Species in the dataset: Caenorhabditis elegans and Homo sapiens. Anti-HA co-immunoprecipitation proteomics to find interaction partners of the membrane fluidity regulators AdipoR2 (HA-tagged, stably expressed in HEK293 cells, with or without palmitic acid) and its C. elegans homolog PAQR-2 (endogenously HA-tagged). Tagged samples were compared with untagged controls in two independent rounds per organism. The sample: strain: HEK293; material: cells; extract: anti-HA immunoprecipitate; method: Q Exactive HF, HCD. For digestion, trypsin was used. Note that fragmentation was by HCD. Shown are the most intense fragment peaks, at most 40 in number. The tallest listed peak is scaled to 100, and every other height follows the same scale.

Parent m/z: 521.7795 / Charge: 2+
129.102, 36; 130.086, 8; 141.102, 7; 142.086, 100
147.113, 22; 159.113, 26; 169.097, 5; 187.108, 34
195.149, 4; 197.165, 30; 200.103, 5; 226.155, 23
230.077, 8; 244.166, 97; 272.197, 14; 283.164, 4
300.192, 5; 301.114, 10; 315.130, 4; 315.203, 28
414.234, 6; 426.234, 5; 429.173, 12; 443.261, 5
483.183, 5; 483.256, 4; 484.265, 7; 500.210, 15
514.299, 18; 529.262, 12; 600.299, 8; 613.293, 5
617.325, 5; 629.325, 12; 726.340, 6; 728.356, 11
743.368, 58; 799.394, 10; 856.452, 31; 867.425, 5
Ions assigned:
147.11: y1
244.17: y2
315.20: y3
443.26: y4
514.30: y5
629.33: y6
743.37: y7
856.45: y8
300.19: b2
414.23: b3
529.26: b4
600.30: b5
728.36: b6
799.39: b7
129.10: y1-H2O
130.09: y1-NH3
226.16: y2-H2O
426.23: y4-NH3
726.34: y7-NH3
283.16: b2-NH3
159.11: a1
272.20: a2
141.10: internal-AP-CO
169.10: internal-AP
200.10: internal-AQ
230.08: internal-ND
301.11: internal-NDA
315.13: internal-DAQ
429.17: internal-NDAQ
Peptide call: K(cm)LNDAQAPK
Estimated probability: 0.75
Competing matches: something unlisted (prob. 0.25)
Precursor neutral mass: 1041.544 Da